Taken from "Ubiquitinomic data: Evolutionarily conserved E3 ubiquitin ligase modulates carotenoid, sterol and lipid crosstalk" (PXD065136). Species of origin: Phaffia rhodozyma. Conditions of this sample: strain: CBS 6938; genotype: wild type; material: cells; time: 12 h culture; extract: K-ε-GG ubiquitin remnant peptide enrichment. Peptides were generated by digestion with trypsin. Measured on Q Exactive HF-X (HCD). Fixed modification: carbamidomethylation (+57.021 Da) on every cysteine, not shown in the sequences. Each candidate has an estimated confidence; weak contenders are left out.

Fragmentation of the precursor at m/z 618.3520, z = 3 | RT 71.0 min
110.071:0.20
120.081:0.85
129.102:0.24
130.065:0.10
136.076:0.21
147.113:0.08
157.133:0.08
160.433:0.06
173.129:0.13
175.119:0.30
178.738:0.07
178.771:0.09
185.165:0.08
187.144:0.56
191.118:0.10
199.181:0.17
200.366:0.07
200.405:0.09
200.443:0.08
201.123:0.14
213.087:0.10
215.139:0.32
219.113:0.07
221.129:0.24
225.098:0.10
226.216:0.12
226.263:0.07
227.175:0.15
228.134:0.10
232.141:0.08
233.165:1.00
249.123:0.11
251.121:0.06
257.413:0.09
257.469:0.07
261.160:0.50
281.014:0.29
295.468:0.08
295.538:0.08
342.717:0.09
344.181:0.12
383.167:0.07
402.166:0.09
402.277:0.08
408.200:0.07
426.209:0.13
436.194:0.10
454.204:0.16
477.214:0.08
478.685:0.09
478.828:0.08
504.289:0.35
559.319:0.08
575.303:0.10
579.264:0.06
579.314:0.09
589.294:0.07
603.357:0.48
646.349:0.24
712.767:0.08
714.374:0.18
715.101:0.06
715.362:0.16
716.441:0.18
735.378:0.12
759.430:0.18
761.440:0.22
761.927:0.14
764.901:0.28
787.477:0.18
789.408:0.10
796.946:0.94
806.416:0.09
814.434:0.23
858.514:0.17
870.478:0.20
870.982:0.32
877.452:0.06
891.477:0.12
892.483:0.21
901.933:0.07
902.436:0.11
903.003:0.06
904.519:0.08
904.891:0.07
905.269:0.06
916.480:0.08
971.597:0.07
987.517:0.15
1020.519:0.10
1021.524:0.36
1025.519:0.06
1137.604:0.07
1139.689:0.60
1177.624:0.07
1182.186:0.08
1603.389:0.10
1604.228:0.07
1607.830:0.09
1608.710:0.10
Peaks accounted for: 175.12 y1 +R, 504.29 y3 +SK[+114.0429], 603.36 y4 +V, 716.44 y5 +L, 787.48 y6 +A, 858.51 y7 +A, 971.60 y8 +L, 1139.69 y10 +PA, 796.95 y15^2, 870.48 y16^2 +F, 261.16 b2 +LF, 1137.60 b12, 233.17 a2, 383.17 GTSH internal, 110.07 H immonium, 120.08 F immonium, 870.98 y16^2 isotope
Matches:
#1 LFAGTSHPALAALVSK[+114.0429]R: almost certain
Mods: a diglycine remnant of ubiquitin on K16; Calculated monoisotopic mass: 1852.0319 Da; Precursor error: +1.2 ppm; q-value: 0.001; Protein match: ribose-phosphate diphosphokinase (A0A0F7SVH3); Position in protein: 11-27; Observed mass: 1852.034 Da; Residues the ladder does not order: A3-H7, P8-A9, S15-K16